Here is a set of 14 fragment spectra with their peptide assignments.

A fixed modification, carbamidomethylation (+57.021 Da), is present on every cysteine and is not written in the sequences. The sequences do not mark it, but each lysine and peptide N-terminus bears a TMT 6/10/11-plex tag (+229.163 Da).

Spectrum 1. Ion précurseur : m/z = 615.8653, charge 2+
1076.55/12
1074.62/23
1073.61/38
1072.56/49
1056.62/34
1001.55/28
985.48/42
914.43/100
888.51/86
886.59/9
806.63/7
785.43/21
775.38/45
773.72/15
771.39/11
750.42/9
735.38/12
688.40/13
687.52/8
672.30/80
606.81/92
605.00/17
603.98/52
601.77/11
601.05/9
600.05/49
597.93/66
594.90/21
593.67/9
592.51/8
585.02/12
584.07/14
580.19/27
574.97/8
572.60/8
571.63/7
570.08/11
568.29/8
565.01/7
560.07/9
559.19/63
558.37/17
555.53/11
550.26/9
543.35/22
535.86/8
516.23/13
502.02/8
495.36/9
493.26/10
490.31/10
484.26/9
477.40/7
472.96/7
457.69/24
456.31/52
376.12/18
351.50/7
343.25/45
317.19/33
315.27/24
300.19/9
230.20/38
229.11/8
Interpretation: LISELEAAR
Probability: 99%
Marked peaks:
mz,ion
317.19,y3+
559.19,y5+
688.40,y6+
775.38,y7+
888.51,y8+
343.25,b1+
456.31,b2+
543.35,b3+
672.30,b4+
785.43,b5+
914.43,b6+
985.48,b7+
1056.62,b8+
229.11,y2-NH3+
300.19,y3-NH3+
315.27,a1+
606.81,precursor-H2O++
560.07,y5+ 13C

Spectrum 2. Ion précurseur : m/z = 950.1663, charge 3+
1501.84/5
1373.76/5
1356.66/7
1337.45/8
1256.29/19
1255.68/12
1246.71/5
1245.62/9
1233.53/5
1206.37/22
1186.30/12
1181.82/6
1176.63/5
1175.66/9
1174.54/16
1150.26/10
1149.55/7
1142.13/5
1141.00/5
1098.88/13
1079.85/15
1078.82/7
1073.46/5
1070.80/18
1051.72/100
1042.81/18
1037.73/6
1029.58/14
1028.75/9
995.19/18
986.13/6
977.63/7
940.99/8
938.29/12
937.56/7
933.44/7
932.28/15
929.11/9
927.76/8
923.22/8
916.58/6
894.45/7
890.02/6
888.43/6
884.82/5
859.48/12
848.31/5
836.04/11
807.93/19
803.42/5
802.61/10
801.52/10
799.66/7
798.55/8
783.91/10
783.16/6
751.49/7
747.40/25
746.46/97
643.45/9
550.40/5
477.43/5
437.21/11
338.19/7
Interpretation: AAASLGDTLSEQQLGDSDIPVIVYR selected as M+1
Probability: 99%
Marked peaks:
mz,ion
338.19,y2+
437.21,y3+
550.40,y4+
746.46,y6+
859.48,y7+
1233.53,y11+
643.45,b5+
916.58,b8+
1029.58,b9+
1245.62,b11+
1373.76,b12+
1501.84,b13+
751.49,b13++
807.93,b14++
937.56,b17++
995.19,b18++
1051.72,b19++
1149.55,b21++
1206.37,b22++
1255.68,b23++
1337.45,b24++
1356.66,b12-NH3+
986.13,b18-H2O++
747.40,y6+ 13C

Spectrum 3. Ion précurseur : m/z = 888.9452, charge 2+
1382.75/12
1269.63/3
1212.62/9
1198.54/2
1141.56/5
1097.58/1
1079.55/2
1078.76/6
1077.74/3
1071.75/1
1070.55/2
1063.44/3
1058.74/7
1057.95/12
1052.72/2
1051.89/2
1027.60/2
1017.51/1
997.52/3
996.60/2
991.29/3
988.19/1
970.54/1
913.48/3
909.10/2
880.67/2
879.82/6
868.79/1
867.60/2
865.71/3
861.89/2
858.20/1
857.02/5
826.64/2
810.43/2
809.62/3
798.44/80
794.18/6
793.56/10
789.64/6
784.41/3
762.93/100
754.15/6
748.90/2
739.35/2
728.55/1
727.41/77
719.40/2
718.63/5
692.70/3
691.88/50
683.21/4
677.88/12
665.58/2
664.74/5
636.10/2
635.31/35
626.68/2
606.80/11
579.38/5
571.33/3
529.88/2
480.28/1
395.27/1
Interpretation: HLVCSSGGNAGIAAAY
Probability: 99%
Marked peaks:
mz,ion
1198.54,y13+
480.28,b2+
579.38,b3+
739.35,b4+
913.48,b6+
970.54,b7+
1141.56,b9+
1212.62,b10+
606.80,b10++
1269.63,b11+
635.31,b11++
1382.75,b12+
691.88,b12++
727.41,b13++
762.93,b14++
798.44,a5+ or b15++

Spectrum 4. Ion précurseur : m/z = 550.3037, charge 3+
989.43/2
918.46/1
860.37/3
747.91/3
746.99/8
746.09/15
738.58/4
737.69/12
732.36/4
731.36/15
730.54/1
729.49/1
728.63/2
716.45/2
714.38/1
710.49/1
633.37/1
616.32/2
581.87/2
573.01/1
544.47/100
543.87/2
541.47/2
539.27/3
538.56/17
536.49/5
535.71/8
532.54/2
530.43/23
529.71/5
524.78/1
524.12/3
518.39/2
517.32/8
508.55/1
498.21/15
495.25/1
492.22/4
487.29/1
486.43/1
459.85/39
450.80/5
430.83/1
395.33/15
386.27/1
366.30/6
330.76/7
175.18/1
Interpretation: TREN(+0.98)EEQKR
Probability: 99%
Marked peaks:
mz,ion
330.76,y3++
395.33,y4++
459.85,y5++
517.32,y6++
581.87,y7++
616.32,b3+
731.36,b4+
366.30,b4++
860.37,b5+
737.69,b8++
450.80,y5-H2O++
544.47,precursor-H2O+++
732.36,b4+ 13C

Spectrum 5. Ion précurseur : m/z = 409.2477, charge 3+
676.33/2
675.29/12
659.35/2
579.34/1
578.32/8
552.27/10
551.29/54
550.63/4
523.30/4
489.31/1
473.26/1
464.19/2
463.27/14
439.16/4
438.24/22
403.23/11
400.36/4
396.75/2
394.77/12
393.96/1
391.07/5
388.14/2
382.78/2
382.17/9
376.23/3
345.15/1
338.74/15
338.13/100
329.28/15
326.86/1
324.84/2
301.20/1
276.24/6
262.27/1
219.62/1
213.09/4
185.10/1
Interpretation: AHLPDSK
Probability: 99%
Marked peaks:
mz,ion
376.23,y1+
463.27,y2+
578.32,y3+
675.29,y4+
338.13,y4++
394.77,y5++
438.24,b2+
551.29,b3+
276.24,b3++
382.17,b5++
329.28,y4-H2O++
523.30,a3+
403.23,precursor-H2O+++
439.16,b2+ 13C
464.19,y2+ 13C
552.27,b3+ 13C
579.34,y3+ 13C
676.33,y4+ 13C

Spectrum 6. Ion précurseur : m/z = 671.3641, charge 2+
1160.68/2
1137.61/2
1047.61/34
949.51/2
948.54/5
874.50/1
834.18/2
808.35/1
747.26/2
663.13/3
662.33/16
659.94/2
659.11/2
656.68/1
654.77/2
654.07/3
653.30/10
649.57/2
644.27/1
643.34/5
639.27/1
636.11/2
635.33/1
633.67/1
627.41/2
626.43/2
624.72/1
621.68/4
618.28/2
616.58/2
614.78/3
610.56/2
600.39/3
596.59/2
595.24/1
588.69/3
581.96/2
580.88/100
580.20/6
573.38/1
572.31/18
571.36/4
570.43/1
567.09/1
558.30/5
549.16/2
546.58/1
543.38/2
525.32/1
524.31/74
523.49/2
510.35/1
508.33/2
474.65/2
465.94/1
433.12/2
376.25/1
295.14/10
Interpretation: FLQESNVLY
Probability: 99%
Marked peaks:
mz,ion
295.14,y2+
618.28,b3+
1047.61,b7+
1160.68,b8+
600.39,b3-H2O+
662.33,precursor-H2O++

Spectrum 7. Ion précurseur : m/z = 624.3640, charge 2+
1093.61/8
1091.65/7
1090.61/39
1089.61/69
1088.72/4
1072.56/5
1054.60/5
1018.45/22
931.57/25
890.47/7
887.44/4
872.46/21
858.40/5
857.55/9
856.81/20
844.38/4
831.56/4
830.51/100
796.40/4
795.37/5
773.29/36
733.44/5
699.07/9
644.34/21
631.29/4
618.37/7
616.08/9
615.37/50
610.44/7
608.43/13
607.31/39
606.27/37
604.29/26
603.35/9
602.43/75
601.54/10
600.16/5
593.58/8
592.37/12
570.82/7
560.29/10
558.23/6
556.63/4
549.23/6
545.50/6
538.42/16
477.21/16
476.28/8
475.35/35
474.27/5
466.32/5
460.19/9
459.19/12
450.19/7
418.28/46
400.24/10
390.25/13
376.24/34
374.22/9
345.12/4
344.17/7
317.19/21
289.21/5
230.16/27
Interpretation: STPEEVK
Probability: 99%
Marked peaks:
mz,ion
376.24,y1+
475.35,y2+
604.29,y3+
733.44,y4+
830.51,y5+
931.57,y6+
466.32,y6++
317.19,b1+
418.28,b2+
644.34,b4+
773.29,b5+
872.46,b6+
400.24,b2-H2O+
289.21,a1+
390.25,a2+
615.37,precursor-H2O++
476.28,y2+ 13C
831.56,y5+ 13C

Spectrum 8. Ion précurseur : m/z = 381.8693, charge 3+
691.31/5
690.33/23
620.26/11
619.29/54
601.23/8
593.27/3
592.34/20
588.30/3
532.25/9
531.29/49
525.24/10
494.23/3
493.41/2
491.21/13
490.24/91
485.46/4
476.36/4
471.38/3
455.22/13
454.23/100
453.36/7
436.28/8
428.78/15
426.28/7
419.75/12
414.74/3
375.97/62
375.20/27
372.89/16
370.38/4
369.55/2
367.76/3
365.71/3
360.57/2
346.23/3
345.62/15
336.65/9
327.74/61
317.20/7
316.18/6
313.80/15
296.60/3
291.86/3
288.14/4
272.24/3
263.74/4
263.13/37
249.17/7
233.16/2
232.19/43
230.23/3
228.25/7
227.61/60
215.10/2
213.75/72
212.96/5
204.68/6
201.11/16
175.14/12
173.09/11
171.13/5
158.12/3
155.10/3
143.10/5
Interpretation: SHAEDSIR
Probability: 99%
Marked peaks:
mz,ion
175.14,y1+
288.14,y2+
375.20,y3+
490.24,y4+
619.29,y5+
690.33,y6+
345.62,y6++
317.20,b1+
454.23,b2+
227.61,b2++
525.24,b3+
263.13,b3++
327.74,b4++
428.78,b6++
158.12,y1-NH3+
336.65,y6-H2O++
436.28,b2-H2O+
419.75,b6-H2O++
426.28,a2+
375.97,precursor-H2O+++
455.22,b2+ 13C
491.21,y4+ 13C
620.26,y5+ 13C
691.31,y6+ 13C

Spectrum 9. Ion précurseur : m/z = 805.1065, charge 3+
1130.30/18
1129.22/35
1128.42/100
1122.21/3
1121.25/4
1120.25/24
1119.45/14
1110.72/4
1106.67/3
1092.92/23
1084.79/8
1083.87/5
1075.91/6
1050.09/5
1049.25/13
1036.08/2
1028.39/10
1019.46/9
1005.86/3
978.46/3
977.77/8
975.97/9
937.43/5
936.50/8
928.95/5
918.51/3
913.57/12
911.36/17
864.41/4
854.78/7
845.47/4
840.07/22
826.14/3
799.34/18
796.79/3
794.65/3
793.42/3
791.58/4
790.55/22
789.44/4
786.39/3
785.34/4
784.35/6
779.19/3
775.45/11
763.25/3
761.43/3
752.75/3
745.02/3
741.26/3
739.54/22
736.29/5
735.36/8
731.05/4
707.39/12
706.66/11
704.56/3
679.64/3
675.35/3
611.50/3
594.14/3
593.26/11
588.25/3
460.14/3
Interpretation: SFELTEQQKEFQTIAR
Probability: 99%
Marked peaks:
mz,ion
460.14,y4+
735.36,y6+
864.41,y7+
611.50,y8++
675.35,y9++
739.54,y10++
911.36,y13++
975.97,y14++
1049.25,y15++
593.26,b3+
936.50,b6+
775.45,b9++
840.07,b10++
913.57,b11++
977.77,b12++
1028.39,b13++
1084.79,b14++
1120.25,b15++
789.44,b5-H2O+
918.51,b6-H2O+
799.34,precursor-H2O+++
594.14,b3+ 13C
937.43,b6+ 13C

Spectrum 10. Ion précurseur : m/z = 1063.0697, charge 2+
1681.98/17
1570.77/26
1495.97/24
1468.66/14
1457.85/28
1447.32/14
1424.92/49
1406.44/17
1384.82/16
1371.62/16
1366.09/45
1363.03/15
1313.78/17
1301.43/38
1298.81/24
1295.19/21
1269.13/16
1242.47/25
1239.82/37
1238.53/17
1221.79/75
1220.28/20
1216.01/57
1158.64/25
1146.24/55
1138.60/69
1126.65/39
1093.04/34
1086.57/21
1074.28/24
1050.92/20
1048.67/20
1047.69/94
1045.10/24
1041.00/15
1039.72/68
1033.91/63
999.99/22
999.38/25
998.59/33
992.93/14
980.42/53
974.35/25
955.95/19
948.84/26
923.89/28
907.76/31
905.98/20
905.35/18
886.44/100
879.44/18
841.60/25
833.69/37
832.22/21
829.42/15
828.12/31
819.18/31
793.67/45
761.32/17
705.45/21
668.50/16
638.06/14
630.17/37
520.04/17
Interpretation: VLILGSGGLSIGQAGEFDY
Probability: 99%
Marked peaks:
mz,ion
630.17,y5+
829.42,y7+
886.44,y8+
1086.57,y10+
1313.78,y13+
1570.77,y16+
668.50,b4+
1039.72,b9+
1126.65,b10+
1239.82,b11+
1424.92,b13+
1495.97,b14+
1681.98,b16+
1221.79,b11-H2O+
841.60,a7+

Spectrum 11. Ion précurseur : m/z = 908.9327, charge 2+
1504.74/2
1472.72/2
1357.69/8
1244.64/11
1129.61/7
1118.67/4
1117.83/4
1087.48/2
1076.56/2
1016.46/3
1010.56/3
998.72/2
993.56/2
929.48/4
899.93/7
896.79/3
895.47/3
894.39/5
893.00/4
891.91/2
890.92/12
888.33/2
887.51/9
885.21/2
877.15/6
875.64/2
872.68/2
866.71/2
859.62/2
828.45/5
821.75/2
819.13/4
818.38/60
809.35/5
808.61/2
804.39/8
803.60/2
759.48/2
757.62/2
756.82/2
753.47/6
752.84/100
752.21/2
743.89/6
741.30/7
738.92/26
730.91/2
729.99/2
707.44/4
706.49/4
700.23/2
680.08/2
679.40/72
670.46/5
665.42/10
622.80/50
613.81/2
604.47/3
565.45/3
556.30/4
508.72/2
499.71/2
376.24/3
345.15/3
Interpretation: DGTTHSTSLDLFMY
Probability: 99%
Marked peaks:
mz,ion
1472.72,y13+
345.15,b1+
604.47,b4+
741.30,b5+
828.45,b6+
929.48,b7+
1016.46,b8+
1129.61,b9+
1244.64,b10+
622.80,b10++
1357.69,b11+
679.40,b11++
1504.74,b12+
752.84,b12++
818.38,b13++
899.93,precursor-H2O++

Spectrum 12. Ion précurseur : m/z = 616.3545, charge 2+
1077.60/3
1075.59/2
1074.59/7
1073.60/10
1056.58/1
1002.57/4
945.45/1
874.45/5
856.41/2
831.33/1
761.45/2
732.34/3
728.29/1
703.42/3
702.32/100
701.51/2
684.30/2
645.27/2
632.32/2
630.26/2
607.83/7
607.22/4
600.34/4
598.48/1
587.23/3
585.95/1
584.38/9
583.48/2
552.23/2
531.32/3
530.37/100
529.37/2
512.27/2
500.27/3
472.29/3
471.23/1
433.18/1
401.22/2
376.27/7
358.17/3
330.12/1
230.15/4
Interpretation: GNVSDPGK
Probability: 99%
Marked peaks:
mz,ion
376.27,y1+
530.37,y3+
732.34,y5+
401.22,b2+
500.27,b3+
587.23,b4+
702.32,b5+
856.41,b7+
684.30,b5-H2O+
472.29,a3+
531.32,y3+ 13C
703.42,b5+ 13C

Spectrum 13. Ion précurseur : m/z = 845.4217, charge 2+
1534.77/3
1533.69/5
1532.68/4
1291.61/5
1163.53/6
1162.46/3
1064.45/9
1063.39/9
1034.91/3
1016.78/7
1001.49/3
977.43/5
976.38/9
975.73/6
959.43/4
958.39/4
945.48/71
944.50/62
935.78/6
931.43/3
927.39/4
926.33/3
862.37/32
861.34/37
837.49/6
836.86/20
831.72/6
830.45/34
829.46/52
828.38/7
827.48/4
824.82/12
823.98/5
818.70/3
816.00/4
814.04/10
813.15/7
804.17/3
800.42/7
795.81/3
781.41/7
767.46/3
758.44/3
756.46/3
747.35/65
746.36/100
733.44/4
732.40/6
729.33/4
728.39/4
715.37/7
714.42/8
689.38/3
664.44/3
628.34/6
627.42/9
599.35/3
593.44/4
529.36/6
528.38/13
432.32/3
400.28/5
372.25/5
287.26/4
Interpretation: GIQVSN(+0.98)DGPCLGSR
Probability: 98%
Marked peaks:
mz,ion
432.32,y4+
689.38,y6+
746.36,y7+
861.34,y8+
976.38,y9+
1063.39,y10+
1162.46,y11+
287.26,b1+
400.28,b2+
528.38,b3+
627.42,b4+
714.42,b5+
829.46,b6+
944.50,b7+
1001.49,b8+
728.39,y7-H2O+
729.33,y7-NH3+
958.39,y9-H2O+
959.43,y9-NH3+
927.39,b7-NH3+
372.25,a2+
599.35,a4+
529.36,b3+ 13C
830.45,b6+ 13C
977.43,y9+ 13C

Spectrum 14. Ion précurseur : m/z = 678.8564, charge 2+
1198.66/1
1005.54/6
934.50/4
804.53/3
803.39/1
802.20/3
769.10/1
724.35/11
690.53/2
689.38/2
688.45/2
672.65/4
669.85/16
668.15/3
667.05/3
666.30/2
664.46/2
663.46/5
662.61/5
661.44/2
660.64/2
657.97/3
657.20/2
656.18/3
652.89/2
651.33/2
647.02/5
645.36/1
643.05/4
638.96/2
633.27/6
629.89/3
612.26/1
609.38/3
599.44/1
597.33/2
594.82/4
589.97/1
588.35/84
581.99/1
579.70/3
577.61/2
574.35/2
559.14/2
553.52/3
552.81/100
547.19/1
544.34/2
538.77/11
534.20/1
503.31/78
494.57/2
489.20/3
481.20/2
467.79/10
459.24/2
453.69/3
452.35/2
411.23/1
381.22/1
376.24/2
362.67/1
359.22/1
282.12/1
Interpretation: NHQDPLAVAY
Probability: 99%
Marked peaks:
mz,ion
633.27,y6+
609.38,b3+
724.35,b4+
934.50,b6+
467.79,b6++
1005.54,b7+
503.31,b7++
552.81,b8++
588.35,b9++
804.53,b5-NH3+
669.85,precursor-H2O++

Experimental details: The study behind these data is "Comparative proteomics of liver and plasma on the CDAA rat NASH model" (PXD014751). Sample organism: Rattus norvegicus. Sample details: strain: Han Wistar (RjHan:WI); time: 12 weeks on diet; diet: CDAA and CSAA animals mixed in one TMT plex. Digest: trypsin. Acquired on Orbitrap Fusion Lumos with CID. MS2 resolution: low (0.5 m/z tolerance).